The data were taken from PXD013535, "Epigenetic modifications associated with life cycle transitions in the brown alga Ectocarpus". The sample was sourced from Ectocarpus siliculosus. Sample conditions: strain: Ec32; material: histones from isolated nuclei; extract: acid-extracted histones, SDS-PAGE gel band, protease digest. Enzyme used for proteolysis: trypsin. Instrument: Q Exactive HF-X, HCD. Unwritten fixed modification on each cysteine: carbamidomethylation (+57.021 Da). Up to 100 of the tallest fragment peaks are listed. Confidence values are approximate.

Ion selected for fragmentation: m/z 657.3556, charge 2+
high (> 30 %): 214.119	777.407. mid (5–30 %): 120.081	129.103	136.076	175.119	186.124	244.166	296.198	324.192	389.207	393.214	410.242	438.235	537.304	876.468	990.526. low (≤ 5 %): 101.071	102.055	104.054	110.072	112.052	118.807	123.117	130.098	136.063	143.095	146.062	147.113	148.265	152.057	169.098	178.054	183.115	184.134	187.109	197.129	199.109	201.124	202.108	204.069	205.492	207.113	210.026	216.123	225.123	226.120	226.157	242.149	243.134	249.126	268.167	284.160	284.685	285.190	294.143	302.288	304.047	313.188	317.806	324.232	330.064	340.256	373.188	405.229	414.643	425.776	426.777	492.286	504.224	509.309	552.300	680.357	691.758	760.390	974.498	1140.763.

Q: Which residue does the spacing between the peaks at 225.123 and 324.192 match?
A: The gap is 99.069, which matches valine (V), residue mass 99.068.

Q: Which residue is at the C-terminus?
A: Arginine, written R.

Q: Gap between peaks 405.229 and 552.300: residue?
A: A difference of 147.071 is observed; it matches phenylalanine (F), residue mass 147.068.

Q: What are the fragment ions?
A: 175.119: y1 | 405.229: y3 | 552.300: y4 | 680.357: y5 | 777.407: y6 | 389.207: y6++ | 876.468: y7 | 990.526: y8 | 225.123: b2 | 324.192: b3 | 438.235: b4 | 537.304: b5 | 760.390: y6-NH3 | 207.113: b2-H2O | 197.129: a2 | 296.198: a3 | 410.242: a4 | 509.309: a5 | 186.124: int. VN-CO | 214.119: int. VN | 226.120: int. PQ | 313.188: int. VNV | 373.188: int. PQF | 101.071: Imm-Q | 104.054: Imm-M | 120.081: Imm-F

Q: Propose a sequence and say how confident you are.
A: (pyro)-QLVNVPQFMVR, 99%

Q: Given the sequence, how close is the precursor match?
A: Computed m/z 657.3554, giving +0.4 ppm error.

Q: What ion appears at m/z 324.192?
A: Ion: b3. m/z: 324.192. Corresponds to the first 3 residues (QLV), charge 1+.

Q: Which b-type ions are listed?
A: b2, b3, b4 and b5.